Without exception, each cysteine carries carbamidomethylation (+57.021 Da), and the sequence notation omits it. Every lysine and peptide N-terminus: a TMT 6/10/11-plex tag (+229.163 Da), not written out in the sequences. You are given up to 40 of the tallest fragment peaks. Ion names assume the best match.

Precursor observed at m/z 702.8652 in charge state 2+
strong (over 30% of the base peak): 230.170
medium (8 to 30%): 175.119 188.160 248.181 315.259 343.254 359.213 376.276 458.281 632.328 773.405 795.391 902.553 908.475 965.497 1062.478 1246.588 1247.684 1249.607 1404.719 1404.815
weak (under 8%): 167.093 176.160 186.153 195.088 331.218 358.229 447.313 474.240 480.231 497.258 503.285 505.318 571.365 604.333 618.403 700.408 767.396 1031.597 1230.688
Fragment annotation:
- y1 +R, 175.12
- y4 +GHQ, 497.26
- y6 +YI, 773.41
- y8 +CE, 1062.48
- b1 +I, 343.25
- b2 +C, 503.29
- b3 +E, 632.33
- b4 +Y, 795.39
- b5 +I, 908.48
- b6 +G, 965.50
- y4-NH3, 480.23
- a1, 315.26
- a3, 604.33
- a4, 767.40
- precursor, 1404.72
- cleaved tag, 230.17
What it could be:
* ICEYIGHQR, confident, 99%
Molecular formula: C58[13C]4H98N17[15N]O17S
Theoretical neutral mass: 1403.7183 Da
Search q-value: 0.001
Neutral mass: 1403.716 Da
Order taken from the database: H7-Q8

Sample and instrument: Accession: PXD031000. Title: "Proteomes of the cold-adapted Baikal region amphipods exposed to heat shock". Recorded for this sample: organism: Eulimnogammarus cyaneus; material: whole body; mixed conditions: heat shock (24.6 °C, 24 h), control 6 °C before and after exposition, pooled reference. The digestion used trypsin. The experiment used Q Exactive as its mass spectrometer. Peaks come from MaxQuant's processed lists, in which most multiply charged fragments are given as 1+.